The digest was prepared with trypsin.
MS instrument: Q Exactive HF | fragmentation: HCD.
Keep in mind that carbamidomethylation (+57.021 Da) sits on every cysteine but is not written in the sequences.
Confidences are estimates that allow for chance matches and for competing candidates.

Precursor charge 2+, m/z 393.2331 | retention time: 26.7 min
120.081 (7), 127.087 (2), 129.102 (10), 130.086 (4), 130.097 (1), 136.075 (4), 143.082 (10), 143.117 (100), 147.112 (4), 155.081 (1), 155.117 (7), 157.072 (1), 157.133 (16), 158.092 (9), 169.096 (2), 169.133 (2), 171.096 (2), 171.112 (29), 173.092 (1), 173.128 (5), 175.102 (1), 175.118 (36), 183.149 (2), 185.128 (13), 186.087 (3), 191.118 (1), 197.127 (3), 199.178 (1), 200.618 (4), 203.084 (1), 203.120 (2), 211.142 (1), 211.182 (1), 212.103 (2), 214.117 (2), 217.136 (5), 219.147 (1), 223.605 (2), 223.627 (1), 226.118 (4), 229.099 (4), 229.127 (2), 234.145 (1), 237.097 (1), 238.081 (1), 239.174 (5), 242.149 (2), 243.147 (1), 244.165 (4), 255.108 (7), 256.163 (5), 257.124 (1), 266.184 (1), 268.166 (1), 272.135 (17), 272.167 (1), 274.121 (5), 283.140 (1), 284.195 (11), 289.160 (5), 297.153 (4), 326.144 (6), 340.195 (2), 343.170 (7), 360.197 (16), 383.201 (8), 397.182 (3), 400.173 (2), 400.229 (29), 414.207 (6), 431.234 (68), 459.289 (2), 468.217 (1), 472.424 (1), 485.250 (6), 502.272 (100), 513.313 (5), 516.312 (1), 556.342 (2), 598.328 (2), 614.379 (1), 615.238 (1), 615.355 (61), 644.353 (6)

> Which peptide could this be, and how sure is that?
1) GILAAANR - almost certain, 99%

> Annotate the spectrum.
175.118 → y1
289.160 → y2
360.197 → y3
431.234 → y4
502.272 → y5
615.355 → y6
171.112 → b2
284.195 → b3
158.092 → y1-NH3
272.135 → y2-NH3
343.170 → y3-NH3
414.207 → y4-NH3
598.328 → y6-NH3
266.184 → b3-H2O
143.117 → a2
143.082 → internal AA
157.133 → internal LA-CO
185.128 → internal LA
186.087 → internal AN
214.117 → internal AAA
256.163 → internal LAA
257.124 → internal AAN

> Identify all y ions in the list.
y1, y2, y3, y4, y5 and y6.

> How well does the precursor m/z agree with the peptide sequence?
-4.9 ppm, based on a calculated m/z of 393.2350.